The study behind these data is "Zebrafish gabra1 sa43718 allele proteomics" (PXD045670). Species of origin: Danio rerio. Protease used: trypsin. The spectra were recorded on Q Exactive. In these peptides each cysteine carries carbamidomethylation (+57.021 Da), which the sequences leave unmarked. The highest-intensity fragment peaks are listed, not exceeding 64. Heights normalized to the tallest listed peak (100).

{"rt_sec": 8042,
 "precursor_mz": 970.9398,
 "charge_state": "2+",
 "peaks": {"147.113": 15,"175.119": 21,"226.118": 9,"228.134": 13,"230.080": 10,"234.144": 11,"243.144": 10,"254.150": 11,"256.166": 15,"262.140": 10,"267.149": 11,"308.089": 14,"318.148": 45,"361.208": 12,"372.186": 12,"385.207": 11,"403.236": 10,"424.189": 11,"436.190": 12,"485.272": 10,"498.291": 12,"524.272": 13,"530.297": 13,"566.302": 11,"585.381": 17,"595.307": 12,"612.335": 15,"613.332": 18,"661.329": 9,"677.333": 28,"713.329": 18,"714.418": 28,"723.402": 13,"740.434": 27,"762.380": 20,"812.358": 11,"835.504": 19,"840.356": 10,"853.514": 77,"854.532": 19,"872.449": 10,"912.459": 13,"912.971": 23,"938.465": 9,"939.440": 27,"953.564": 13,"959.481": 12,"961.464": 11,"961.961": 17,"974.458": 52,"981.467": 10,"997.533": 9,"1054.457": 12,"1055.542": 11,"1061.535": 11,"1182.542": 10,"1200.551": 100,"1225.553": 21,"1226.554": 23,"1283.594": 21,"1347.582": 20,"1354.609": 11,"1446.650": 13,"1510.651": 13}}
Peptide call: LGM[Oxidation]LYM[Oxidation]PEPDTHYVDK, 99%
Modifications: oxidation on M3 and oxidation on M6 | Chemical formula: C86H129N19O28S2 | Cleavages seen: 11 of 15 | Protein match: NADH dehydrogenase [ubiquinone] 1 alpha subcomplex subunit 10, mitochondrial (ndufa10, Q6PBM0) | Position in protein: 81-96 | Organism: Danio rerio | Order not shown by the fragments: L1-M3, P7-E8, P9-D10
What each peak is: 1200.551 (y10) | 974.458 (y8) | 318.148 (b3) | 677.333 (b6-64) | 1283.594 (y11-64) | 762.380 (y6) | 1347.582 (y11) | 713.329 (internal-PDTHYV) | 147.113 (y1) | 530.297 (b5-64) | 1446.650 (y12-64) | 524.272 (y4) | 1510.651 (y12) | 361.208 (y3) | 254.150 (b3-64) | 424.189 (internal-M[Oxidation]LY) | 262.140 (y2) | 1182.542 (y10-18) | 661.329 (y5)